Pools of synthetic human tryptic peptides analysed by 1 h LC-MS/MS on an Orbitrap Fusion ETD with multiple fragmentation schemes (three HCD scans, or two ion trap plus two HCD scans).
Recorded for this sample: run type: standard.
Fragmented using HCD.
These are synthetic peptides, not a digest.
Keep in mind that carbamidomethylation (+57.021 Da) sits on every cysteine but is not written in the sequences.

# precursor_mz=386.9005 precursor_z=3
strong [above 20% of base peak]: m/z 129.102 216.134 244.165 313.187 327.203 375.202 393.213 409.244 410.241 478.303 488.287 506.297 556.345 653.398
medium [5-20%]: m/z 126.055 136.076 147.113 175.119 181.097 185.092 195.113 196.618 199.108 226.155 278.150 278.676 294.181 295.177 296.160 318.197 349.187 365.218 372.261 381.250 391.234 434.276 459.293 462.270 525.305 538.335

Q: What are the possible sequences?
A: PPPTLPPSKPK (0.99)

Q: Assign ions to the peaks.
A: y5 (556.345); b5 (506.297); y2 (244.165); y1-H2O (129.102); b4 (393.213); a5 (478.303); y6 (653.398); int(PSK) (313.187); y6²⁺ (327.203); b4-H2O (375.202); b5-H2O (488.287); int(PPSK) (410.241); int(PPTL) (409.244); int(SK) (216.134); b2 (195.113); y2-H2O (226.155); int(PPT) (296.160); y4 (459.293); a4 (365.218); y5-H2O (538.335); y6-H2O²⁺ (318.197); y3 (372.261); int(PPT-H2O) (278.150); y5²⁺ (278.676); int(PT-H2O) (181.097); int(PS) (185.092); int(PT) (199.108); y1 (147.113); int(PSK-H2O) (295.177)

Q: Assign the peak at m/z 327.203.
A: The peak at m/z 327.203 is y6²⁺: the last 6 residues (PPSKPK), charge 2+.

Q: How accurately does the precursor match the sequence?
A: Error in ppm: -1.0 (calculated m/z 386.9009).

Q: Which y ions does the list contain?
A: y1, y2, y3, y4, y5 and y6.